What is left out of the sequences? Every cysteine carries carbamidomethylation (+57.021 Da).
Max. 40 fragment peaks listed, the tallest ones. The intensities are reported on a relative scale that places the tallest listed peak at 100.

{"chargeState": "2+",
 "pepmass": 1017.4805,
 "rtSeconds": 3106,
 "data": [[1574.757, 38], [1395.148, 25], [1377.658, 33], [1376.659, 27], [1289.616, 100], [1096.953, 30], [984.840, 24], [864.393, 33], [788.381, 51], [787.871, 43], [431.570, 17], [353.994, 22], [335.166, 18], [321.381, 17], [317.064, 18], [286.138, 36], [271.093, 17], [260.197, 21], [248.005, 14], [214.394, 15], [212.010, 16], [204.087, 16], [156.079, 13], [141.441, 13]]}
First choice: SSLGDPTSPSQLGCGAGSDLK (prob. 90%)
Modified residues: only the fixed ones
Precursor mass error: +4.6 ppm
Explained intensity: 50%
Bond coverage: 5 of 20
Protein match: Ubiquitin carboxyl-terminal hydrolase MINDY-2 (Mindy2, Q6PDI6)
Protein's organism: Mus musculus
Order not fixed by the main ion series: S1-D5, P6-T7, P9-L12, G13-D19, L20-K21
Labelled peaks: 260.197 is y2 | 286.138 is int LGD | 787.871 is y16++ | 864.393 is y9 | 1289.616 is y13 | 1376.659 is y14 | 1377.658 is y14 13C | 1574.757 is y16

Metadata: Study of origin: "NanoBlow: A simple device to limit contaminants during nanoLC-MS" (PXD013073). The sample derives from Mus musculus. The study tests a simple gas-curtain device (NanoBlow) that keeps contaminant ions out of the mass spectrometer inlet during nanoLC-MS. A mouse brain tryptic digest was injected repeatedly at two peptide loads to follow contaminant build-up and peptide identifications over many injections. Conditions of this sample: material: brain tryptic digest; dose: 100 ng peptide injected. The peptides result from digestion with trypsin. Fragmentation was carried out by HCD, with Q Exactive as the instrument.